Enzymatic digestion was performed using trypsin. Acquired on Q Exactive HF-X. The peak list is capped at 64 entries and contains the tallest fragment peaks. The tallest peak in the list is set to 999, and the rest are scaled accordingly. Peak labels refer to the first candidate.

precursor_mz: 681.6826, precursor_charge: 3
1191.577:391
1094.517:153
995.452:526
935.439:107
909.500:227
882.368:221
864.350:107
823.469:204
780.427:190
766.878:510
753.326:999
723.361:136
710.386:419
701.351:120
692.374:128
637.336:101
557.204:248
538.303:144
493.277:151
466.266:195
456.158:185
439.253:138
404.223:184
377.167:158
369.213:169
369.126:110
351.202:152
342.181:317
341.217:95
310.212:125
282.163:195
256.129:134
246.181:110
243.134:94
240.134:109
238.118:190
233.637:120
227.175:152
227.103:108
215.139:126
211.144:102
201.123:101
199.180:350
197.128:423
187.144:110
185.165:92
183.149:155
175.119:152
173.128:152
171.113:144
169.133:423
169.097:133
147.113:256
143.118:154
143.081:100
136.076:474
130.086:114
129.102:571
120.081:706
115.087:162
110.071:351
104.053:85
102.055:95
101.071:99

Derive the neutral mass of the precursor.
Applying (m/z − 1.00728) × 3 yields 2042.026 Da.

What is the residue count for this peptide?
A total of 19 residues.

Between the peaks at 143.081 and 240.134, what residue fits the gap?
The interval measures 97.053 and matches proline (P), residue mass 97.053.

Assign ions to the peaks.
147.113: y1, 369.126: y2, 456.158: y3, 557.204: y4, 753.326: y6, 377.167: y6(2+), 882.368: y7, 995.452: y8, 1094.517: y9, 1191.577: y10, 766.878: y13(2+), 143.081: b2, 240.134: b3, 129.102: y1-18, 130.086: y1-17, 864.350: y7-18, 493.277: b6-18, 115.087: a2, 238.118: int. PAS-18, 256.129: int. PAS, 310.212: int. PVL, 342.181: int. PPF, 369.213: int. PASI, 439.253: int. PVLE, 466.266: int. PASIP, 538.303: int. PPFPV, 102.055: immonium E, 120.081: immonium F

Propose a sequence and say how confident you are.
1. AAPASIPPFPVLEPVTSC[+119.0041]K	fairly high

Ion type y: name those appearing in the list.
y1, y2, y3, y4, y6, y7, y8, y9, y10 and y13.

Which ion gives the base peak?
m/z 753.326: y6, the last 6 residues (PVTSCK), charge 1+.

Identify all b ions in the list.
b2 and b3.

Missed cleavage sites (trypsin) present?
The peptide contains none.